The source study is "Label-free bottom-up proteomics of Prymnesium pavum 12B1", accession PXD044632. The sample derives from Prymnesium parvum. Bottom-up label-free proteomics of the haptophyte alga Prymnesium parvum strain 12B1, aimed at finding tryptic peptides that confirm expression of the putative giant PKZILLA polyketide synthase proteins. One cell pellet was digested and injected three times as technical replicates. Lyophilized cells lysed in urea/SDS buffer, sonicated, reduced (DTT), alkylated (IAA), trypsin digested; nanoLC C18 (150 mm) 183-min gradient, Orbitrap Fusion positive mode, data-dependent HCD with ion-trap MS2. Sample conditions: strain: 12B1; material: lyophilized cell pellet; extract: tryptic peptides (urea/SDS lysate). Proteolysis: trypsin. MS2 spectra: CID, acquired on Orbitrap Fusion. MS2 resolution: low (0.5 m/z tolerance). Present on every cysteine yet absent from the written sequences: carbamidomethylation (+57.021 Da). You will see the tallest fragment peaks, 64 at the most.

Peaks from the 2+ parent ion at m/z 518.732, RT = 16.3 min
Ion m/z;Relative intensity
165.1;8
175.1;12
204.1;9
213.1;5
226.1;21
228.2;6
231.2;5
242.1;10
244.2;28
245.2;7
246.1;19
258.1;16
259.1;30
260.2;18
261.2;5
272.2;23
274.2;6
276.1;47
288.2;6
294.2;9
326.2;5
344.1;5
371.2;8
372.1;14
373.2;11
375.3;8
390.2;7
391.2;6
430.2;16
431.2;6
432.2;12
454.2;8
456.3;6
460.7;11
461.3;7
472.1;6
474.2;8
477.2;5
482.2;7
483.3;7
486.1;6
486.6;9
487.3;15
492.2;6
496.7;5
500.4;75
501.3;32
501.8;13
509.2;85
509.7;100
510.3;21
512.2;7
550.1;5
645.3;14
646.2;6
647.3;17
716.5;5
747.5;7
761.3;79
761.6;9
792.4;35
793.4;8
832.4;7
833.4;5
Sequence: FQNCGGTPR
Assignment confidence: 0.99
Lower-ranked matches: n/a
Mods: only the fixed ones
Molecular formula: C42H65N15O14S
Calculated mass: 1035.4556 Da
Backbone bonds with an ion: 6 of 8
Annotated peaks: 175.1 [y1] | 244.2 [y5^2] | 258.1 [b2-H2O] | 259.1 [b2-NH3] | 272.2 [y2] | 276.1 [b2] | 372.1 [b3-H2O] | 390.2 [b3] | 430.2 [y4] | 487.3 [y5] | 509.7 [precursor-H2O^2] | 550.1 [b4] | 647.3 [y6] | 747.5 [b7-H2O] | 761.3 [y7]